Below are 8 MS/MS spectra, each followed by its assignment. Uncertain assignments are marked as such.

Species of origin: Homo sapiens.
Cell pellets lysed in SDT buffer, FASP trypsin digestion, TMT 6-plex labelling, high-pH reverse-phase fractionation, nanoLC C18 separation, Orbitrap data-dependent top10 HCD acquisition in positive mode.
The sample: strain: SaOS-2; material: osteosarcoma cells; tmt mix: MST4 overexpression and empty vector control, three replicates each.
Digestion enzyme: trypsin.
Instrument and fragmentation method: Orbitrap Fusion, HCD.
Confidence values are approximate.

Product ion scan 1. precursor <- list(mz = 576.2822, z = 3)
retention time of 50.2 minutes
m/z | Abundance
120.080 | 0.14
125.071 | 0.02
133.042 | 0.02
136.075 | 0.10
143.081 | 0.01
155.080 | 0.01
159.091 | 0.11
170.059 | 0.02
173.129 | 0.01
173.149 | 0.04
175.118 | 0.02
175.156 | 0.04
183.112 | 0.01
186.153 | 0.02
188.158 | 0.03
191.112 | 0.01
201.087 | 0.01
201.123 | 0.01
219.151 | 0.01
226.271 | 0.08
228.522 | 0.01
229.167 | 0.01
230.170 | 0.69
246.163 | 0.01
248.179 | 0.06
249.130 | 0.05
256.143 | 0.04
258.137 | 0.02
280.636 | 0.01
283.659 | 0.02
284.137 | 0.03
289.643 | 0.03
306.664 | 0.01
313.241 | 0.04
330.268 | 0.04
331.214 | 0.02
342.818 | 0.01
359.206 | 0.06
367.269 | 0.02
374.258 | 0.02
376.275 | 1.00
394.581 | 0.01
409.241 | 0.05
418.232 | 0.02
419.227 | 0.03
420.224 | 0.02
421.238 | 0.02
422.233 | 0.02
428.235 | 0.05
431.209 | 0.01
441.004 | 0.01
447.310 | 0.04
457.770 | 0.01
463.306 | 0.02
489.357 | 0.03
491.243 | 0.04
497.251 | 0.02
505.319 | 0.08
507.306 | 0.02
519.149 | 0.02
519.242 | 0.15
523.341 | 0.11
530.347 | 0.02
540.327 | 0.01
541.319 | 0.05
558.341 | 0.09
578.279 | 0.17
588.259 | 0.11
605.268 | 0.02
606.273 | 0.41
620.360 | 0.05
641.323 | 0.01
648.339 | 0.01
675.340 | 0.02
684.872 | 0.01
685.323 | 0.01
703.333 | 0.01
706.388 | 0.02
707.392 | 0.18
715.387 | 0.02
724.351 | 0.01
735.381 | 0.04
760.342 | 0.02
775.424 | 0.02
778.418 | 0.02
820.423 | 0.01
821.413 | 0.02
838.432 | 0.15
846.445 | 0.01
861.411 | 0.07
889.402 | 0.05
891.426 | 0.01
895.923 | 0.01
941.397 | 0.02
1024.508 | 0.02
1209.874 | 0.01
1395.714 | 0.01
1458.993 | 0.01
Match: [TMT6plex]-EC[Carbamidomethyl]SPWMSD[Dehydrated]FK[TMT6plex]
ID confidence: leaning
Competing matches: [TMT6plex]-EC[Carbamidomethyl]SPWMS[Dehydrated]DFK[TMT6plex] [doubtful]
Taxon: Homo sapiens
Measured neutral mass: 1725.825 Da
What each peak is (best match): 376.275 (y1) | 523.341 (y2) | 620.360 (y3) | 707.392 (y4) | 838.432 (y5) | 1024.508 (y6) | 519.242 (b2) | 606.273 (b3) | 703.333 (b4) | 889.402 (b5) | 820.423 (y5-H2O) | 821.413 (y5-NH3) | 588.259 (b3-H2O) | 685.323 (b4-H2O) | 331.214 (a1) | 491.243 (a2) | 578.279 (a3) | 861.411 (a5) | 256.143 (int(PW-CO)) | 284.137 (int(PW)) | 120.080 (immonium F) | 133.042 (immonium C(cam)) | 159.091 (immonium W) | 230.170 (cleaved tag)

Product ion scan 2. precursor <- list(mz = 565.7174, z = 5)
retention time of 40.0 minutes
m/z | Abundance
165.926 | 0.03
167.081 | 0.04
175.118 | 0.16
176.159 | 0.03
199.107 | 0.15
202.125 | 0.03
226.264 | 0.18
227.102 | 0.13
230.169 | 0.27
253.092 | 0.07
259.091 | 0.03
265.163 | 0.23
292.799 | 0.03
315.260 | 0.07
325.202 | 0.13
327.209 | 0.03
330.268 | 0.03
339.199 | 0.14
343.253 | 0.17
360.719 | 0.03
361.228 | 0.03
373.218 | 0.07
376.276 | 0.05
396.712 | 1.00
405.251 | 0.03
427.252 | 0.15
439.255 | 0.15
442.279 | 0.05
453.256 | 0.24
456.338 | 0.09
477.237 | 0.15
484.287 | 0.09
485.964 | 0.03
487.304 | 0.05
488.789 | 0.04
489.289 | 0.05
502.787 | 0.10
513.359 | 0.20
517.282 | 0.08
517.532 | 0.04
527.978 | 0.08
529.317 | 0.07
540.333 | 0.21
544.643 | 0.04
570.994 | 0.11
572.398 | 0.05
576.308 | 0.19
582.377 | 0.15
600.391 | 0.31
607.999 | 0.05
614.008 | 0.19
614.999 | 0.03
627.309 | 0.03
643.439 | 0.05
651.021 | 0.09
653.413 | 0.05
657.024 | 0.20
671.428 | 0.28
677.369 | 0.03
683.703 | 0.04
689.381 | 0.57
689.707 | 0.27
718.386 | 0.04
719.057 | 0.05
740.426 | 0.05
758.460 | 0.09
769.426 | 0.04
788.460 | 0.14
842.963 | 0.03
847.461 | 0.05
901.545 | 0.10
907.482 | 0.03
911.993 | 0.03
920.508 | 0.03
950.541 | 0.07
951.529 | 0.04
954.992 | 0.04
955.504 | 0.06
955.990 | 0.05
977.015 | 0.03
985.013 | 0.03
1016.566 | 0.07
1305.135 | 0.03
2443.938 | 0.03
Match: [TMT6plex]-ILGSASPEEEQEK[TMT6plex]PILDRPTR via the M+1 peak
ID confidence: confident
Bonds covered: 15 of 20
Taxon: Homo sapiens
Measured neutral mass: 2823.551 Da (M+1 peak)
What each peak is: 175.118 (y1) | 373.218 (y3) | 529.317 (y4) | 265.163 (y4++) | 484.287 (y8++) | 442.279 (y9+++) | 527.978 (y11+++) | 570.994 (y12+++) | 920.508 (y13++) | 614.008 (y13+++) | 657.024 (y14+++) | 718.386 (y16+++) | 343.253 (b1) | 456.338 (b2) | 513.359 (b3) | 600.391 (b4) | 671.428 (b5) | 758.460 (b6) | 427.252 (y7-NH3++) | 950.541 (y8-NH3) | 911.993 (y13-NH3++) | 582.377 (b4-H2O) | 653.413 (b5-H2O) | 315.260 (a1) | 572.398 (a4) | 199.107 (int(PT)) | 227.102 (int(PE)) | 259.091 (int(EE)) | 439.255 (int(PILD)) | 487.304 (int(EK[TMT6plex])) | 230.169 (cleaved tag)

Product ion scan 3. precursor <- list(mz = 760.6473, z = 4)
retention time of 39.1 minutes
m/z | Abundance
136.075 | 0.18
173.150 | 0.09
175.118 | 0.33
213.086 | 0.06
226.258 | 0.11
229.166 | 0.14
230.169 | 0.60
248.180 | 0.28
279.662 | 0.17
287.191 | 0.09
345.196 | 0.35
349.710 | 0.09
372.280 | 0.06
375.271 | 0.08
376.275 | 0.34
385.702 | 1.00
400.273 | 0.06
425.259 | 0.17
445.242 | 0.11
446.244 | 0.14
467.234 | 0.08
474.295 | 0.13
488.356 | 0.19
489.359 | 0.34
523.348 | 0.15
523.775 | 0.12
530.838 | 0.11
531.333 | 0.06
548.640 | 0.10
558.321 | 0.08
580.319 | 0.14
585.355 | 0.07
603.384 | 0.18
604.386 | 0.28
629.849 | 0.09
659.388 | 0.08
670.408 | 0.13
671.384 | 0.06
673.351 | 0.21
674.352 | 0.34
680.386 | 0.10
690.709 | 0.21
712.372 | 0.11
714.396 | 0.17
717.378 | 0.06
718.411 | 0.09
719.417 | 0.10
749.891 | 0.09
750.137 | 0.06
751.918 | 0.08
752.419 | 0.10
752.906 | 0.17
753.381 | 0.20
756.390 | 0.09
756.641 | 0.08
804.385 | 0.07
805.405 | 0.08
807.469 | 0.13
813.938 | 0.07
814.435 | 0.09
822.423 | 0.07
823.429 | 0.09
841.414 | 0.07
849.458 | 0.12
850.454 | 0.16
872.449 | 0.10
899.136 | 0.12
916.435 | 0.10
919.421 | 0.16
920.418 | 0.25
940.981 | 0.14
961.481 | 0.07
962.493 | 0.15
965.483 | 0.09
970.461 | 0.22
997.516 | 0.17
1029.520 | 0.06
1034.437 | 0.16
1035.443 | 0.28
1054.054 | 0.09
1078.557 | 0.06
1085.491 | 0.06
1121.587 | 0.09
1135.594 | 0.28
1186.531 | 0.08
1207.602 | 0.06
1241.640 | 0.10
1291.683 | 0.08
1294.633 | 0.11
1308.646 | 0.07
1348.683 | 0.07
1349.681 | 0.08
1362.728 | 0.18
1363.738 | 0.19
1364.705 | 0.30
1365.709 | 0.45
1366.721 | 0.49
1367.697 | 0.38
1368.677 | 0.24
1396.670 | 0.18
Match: [TMT6plex]-N[Deamidated]GRPDYIIVTQRPLTDEEGTEHLR
ID confidence: fairly confident
Bonds covered: 16 of 23
Taxon: Homo sapiens
Measured neutral mass: 3038.560 Da
What each peak is: 175.118 (y1) | 425.259 (y3) | 712.372 (y6) | 841.414 (y7) | 970.461 (y8) | 1085.491 (y9) | 1186.531 (y10) | 1396.670 (y12) | 940.981 (y16++) | 997.516 (y17++) | 1054.054 (y18++) | 1135.594 (y19++) | 1241.640 (y21++) | 899.136 (y23+++) | 345.196 (b1) | 558.321 (b3) | 279.662 (b3++) | 385.702 (b5++) | 467.234 (b6++) | 523.775 (b7++) | 580.319 (b8++) | 629.849 (b9++) | 680.386 (b10++) | 548.640 (b12+++) | 690.709 (b16+++) | 872.449 (b21+++) | 753.381 (b5-NH3) | 916.435 (b6-NH3) | 1029.520 (b7-NH3) | 813.938 (b12-NH3++) | 1367.697 (b22-H2O++) | 756.390 (p-NH3++++) | 136.075 (immonium Y) | 230.169 (cleaved tag) | 756.641 (p-NH3++++ 13C) | 814.435 (b12-NH3++ 13C)

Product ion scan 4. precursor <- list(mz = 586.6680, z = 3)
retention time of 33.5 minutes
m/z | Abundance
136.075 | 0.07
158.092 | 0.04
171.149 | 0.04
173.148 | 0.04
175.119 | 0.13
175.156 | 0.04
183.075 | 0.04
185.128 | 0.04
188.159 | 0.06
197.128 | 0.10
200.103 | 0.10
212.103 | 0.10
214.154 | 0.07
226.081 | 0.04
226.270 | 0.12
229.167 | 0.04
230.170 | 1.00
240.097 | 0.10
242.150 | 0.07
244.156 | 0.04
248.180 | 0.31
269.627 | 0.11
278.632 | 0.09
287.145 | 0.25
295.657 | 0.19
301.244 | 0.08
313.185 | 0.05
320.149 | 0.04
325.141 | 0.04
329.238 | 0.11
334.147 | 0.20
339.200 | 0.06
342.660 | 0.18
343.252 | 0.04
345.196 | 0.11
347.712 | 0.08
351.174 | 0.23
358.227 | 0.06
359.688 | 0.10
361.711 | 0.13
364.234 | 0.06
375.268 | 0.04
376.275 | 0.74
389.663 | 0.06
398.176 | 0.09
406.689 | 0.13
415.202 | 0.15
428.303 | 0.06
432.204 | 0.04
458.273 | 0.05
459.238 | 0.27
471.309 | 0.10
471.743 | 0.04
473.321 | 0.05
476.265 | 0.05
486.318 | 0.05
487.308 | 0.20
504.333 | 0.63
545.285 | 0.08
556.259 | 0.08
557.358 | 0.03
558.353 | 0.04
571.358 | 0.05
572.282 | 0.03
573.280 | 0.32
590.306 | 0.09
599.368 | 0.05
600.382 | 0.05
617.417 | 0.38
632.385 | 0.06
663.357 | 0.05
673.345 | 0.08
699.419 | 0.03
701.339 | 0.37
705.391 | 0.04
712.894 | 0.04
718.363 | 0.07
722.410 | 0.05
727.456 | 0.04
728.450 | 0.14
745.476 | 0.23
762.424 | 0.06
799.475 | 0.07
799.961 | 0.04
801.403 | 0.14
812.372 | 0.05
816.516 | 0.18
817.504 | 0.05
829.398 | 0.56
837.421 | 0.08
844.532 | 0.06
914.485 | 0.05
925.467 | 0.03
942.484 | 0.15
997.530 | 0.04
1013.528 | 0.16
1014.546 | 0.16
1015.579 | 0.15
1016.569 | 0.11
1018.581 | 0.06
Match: [TMT6plex]-N[Deamidated]NNQQLAQLQK[TMT6plex]
ID confidence: fairly confident
Bonds covered: 10 of 10
Taxon: Homo sapiens
Measured neutral mass: 1756.982 Da
What each peak is: 376.275 (y1) | 504.333 (y2) | 617.417 (y3) | 745.476 (y4) | 816.516 (y5) | 345.196 (b1) | 459.238 (b2) | 573.280 (b3) | 701.339 (b4) | 829.398 (b5) | 942.484 (b6) | 1013.528 (b7) | 487.308 (y2-NH3) | 244.156 (y2-NH3++) | 728.450 (y4-NH3) | 556.259 (b3-NH3) | 812.372 (b5-NH3) | 545.285 (a3) | 673.345 (a4) | 801.403 (a5) | 914.485 (a6) | 185.128 (int(LA)) | 200.103 (int(AQ)) | 214.154 (int(QL-CO)) | 242.150 (int(QL)) | 313.185 (int(QLA)) | 230.170 (cleaved tag)

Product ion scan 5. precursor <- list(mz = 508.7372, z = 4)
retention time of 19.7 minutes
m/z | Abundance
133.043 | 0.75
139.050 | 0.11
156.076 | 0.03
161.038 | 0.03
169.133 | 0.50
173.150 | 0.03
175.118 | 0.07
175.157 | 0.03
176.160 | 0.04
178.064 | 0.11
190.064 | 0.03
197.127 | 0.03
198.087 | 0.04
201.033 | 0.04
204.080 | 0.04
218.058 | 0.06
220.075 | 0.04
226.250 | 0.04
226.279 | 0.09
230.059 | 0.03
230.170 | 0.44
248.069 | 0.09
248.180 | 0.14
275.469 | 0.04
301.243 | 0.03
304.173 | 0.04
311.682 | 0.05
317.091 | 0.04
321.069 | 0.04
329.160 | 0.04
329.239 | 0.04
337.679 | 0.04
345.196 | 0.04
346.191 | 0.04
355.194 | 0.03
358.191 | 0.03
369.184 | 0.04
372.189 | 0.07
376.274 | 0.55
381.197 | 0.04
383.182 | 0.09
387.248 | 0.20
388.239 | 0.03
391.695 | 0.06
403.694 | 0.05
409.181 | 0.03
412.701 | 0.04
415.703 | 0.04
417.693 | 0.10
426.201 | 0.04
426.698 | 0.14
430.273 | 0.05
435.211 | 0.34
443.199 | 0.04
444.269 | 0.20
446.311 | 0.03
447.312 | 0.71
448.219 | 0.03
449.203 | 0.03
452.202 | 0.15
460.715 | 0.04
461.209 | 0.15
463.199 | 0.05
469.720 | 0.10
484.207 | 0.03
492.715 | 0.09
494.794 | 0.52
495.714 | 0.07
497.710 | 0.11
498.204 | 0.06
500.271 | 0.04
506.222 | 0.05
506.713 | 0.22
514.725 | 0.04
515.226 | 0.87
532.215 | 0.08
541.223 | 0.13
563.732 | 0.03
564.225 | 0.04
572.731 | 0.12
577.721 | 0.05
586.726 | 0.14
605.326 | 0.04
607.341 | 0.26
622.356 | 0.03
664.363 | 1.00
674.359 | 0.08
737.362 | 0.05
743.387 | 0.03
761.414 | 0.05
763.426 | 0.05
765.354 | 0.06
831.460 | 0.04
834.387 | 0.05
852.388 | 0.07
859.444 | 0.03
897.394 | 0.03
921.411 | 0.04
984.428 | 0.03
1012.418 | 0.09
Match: K[TMT6plex]SC[Carbamidomethyl]C[Carbamidomethyl]SC[Carbamidomethyl]C[Carbamidomethyl]PVGC[Carbamidomethyl]AK[TMT6plex]
ID confidence: tentative
Competing matches: [TMT6plex]-KSC[Carbamidomethyl]C[Carbamidomethyl]SC[Carbamidomethyl]C[Carbamidomethyl]PVGC[Carbamidomethyl]AK[TMT6plex] [doubtful]
Measured neutral mass: 2030.920 Da
What each peak is (best match): 376.274 (y1) | 447.312 (y2) | 607.341 (y3) | 304.173 (y3++) | 664.363 (y4) | 763.426 (y5) | 605.326 (b3) | 765.354 (b4) | 383.182 (b4++) | 852.388 (b5) | 426.698 (b5++) | 1012.418 (b6) | 506.713 (b6++) | 586.726 (b7++) | 417.693 (b5-H2O++) | 497.710 (b6-H2O++) | 498.204 (b6-NH3++) | 577.721 (b7-H2O++) | 737.362 (a4) | 984.428 (a6) | 133.043 (immonium C(cam)) | 230.170 (cleaved tag)

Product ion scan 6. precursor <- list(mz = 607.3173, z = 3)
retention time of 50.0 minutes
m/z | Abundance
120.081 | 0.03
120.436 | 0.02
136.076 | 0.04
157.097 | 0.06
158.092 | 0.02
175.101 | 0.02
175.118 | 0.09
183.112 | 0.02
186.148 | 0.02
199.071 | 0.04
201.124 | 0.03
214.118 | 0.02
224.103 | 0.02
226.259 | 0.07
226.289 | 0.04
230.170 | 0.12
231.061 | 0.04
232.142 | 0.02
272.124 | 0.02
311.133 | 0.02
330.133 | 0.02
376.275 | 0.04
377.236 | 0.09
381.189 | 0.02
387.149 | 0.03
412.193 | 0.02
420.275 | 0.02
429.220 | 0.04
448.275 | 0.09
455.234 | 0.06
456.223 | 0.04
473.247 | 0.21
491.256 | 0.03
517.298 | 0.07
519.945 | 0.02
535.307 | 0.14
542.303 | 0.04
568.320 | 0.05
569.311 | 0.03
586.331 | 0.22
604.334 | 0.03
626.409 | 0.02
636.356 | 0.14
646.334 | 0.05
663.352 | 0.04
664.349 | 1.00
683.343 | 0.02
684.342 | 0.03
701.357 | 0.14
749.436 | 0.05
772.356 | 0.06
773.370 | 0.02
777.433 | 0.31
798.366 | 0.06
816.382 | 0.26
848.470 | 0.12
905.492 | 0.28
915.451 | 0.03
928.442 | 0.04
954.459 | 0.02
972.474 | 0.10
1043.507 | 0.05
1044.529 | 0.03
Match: no peptide assigned
Measured neutral mass: 1818.930 Da

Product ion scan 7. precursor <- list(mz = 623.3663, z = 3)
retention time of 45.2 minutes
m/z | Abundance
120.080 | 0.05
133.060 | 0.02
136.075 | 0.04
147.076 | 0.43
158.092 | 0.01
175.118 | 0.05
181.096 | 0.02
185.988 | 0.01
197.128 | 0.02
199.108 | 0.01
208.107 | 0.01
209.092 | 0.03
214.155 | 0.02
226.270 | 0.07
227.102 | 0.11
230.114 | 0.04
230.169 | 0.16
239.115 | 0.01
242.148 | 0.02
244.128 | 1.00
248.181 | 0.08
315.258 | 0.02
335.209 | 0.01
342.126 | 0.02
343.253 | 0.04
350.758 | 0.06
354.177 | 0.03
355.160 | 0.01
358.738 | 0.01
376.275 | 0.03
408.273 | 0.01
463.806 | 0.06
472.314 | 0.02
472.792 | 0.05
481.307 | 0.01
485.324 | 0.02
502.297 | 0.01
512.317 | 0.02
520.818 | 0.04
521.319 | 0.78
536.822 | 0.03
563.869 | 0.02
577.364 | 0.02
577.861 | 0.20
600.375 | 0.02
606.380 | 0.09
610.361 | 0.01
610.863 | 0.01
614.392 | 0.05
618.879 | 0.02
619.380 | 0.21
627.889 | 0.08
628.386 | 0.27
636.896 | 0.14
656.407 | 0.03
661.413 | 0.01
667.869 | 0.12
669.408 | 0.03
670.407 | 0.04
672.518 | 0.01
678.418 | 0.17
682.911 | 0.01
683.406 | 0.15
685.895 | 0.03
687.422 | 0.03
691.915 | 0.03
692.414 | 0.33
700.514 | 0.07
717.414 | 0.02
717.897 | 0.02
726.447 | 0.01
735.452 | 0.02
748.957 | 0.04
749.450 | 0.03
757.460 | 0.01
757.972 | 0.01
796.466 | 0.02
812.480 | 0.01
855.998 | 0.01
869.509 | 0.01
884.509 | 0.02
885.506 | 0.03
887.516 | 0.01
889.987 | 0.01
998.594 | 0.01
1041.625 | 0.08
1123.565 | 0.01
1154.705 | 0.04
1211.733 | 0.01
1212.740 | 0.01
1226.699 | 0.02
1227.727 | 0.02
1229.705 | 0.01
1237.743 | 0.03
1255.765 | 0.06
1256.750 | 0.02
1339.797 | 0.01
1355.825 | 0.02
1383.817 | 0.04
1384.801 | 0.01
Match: [TMT6plex]-LK[TMT6plex]PEDITQIQPQ
ID confidence: confident
Bonds covered: 10 of 11
Taxon: Homo sapiens
Measured neutral mass: 1867.077 Da
Cleavage: one end was not made by the enzyme
What each peak is: 147.076 (y1) | 244.128 (y2) | 343.253 (b1) | 700.514 (b2) | 350.758 (b2++) | 463.806 (b4++) | 1041.625 (b5) | 521.319 (b5++) | 1154.705 (b6) | 577.861 (b6++) | 1255.765 (b7) | 628.386 (b7++) | 1383.817 (b8) | 692.414 (b8++) | 748.957 (b9++) | 227.102 (y2-NH3) | 354.177 (y3-H2O) | 355.160 (y3-NH3) | 512.317 (b5-H2O++) | 1237.743 (b7-H2O) | 619.380 (b7-H2O++) | 683.406 (b8-H2O++) | 315.258 (a1) | 672.518 (a2) | 1355.825 (a8) | 214.155 (int(QI-CO)) | 230.114 (int(TQ)) | 242.148 (int(QI)) | 342.126 (int(PED)) | 230.169 (cleaved tag)

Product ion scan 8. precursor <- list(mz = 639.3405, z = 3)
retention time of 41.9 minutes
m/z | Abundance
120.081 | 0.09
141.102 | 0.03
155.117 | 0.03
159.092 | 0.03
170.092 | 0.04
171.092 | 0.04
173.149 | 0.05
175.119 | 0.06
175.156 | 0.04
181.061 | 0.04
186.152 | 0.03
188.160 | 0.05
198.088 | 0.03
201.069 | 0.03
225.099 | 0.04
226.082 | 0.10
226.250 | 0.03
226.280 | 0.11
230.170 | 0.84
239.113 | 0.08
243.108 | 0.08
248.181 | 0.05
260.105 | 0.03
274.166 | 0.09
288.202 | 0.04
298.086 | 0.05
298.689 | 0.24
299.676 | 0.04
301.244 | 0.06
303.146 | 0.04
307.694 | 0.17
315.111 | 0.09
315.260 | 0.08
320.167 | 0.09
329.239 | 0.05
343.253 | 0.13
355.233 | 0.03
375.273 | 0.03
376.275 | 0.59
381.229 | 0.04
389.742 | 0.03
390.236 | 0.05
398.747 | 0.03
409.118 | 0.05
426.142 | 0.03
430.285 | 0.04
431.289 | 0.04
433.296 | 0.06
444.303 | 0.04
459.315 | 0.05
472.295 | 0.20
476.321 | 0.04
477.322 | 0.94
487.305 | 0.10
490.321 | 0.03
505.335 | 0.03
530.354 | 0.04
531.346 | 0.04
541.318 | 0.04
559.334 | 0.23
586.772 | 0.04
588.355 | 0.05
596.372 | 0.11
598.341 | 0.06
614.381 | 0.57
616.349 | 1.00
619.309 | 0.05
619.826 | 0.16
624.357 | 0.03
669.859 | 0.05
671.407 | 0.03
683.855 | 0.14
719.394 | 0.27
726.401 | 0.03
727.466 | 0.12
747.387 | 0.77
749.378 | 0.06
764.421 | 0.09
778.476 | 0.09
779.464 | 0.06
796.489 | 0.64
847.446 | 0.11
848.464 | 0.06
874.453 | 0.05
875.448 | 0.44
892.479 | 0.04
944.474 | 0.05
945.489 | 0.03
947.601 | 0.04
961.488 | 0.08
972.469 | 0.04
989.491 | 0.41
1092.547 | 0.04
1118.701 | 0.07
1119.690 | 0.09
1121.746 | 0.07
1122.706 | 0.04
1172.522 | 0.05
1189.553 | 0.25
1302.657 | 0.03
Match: [TMT6plex]-LESGMQNMS[Dehydrated]IHTK[TMT6plex]
ID confidence: fairly confident
Bonds covered: 12 of 12
Taxon: Homo sapiens
Measured neutral mass: 1915.000 Da
What each peak is: 376.275 (y1) | 477.322 (y2) | 614.381 (y3) | 307.694 (y3++) | 727.466 (y4) | 796.489 (y5) | 398.747 (y5++) | 343.253 (b1) | 472.295 (b2) | 559.334 (b3) | 616.349 (b4) | 747.387 (b5) | 875.448 (b6) | 989.491 (b7) | 1189.553 (b9) | 459.315 (y2-H2O) | 596.372 (y3-H2O) | 298.689 (y3-H2O++) | 355.233 (y4-H2O++) | 778.476 (y5-H2O) | 779.464 (y5-NH3) | 389.742 (y5-H2O++) | 390.236 (y5-NH3++) | 541.318 (b3-H2O) | 598.341 (b4-H2O) | 972.469 (b7-NH3) | 1172.522 (b9-NH3) | 315.260 (a1) | 444.303 (a2) | 588.355 (a4) | 719.394 (a5) | 201.069 (int(MS[Dehydrated])) | 239.113 (int(HT)) | 243.108 (int(QN)) | 260.105 (int(MQ)) | 315.111 (int(NMS[Dehydrated])) | 230.170 (cleaved tag)